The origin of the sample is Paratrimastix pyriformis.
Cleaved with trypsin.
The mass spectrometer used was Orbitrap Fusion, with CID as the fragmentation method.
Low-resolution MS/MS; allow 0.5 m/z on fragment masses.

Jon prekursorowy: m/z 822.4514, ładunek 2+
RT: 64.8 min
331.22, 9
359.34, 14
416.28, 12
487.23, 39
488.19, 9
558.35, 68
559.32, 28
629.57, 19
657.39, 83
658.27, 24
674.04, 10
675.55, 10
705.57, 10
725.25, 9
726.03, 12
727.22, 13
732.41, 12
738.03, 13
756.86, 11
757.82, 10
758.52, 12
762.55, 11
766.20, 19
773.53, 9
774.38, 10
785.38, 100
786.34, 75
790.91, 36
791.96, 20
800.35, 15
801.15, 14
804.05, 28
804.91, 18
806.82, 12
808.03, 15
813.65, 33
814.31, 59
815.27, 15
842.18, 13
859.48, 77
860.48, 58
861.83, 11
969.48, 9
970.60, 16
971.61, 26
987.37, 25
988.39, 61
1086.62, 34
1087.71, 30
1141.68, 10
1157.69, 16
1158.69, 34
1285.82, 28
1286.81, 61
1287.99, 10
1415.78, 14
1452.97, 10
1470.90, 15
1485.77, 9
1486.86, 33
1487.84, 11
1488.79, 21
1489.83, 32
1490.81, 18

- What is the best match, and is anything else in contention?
  [+229.1629]-EGAAVQPSTALQSR
Confidence in the match: 99%

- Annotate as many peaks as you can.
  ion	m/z
b6	785.38
b5	657.39
y8	859.48
b4	558.35
precursor-NH3^2	814.31
b3	487.23
y10	1086.62
precursor-H2O^2	813.65
y13	1285.82
b4 iso1	559.32
b5 iso1	658.27
y11	1157.69
b1	359.34
b2	416.28
y7	762.55
b10	1141.68
a1	331.22
b3 iso1	488.19
b8 or y9-H2O	969.48

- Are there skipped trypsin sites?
  No missed cleavages.

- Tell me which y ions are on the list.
  y7, y8, y10, y11 and y13.

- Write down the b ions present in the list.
  b1, b2, b3, b4, b5, b6 and b10.

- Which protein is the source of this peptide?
  Uncharacterized protein (PAPYR_6965, A0ABQ8UGI2), residues 646 to 659.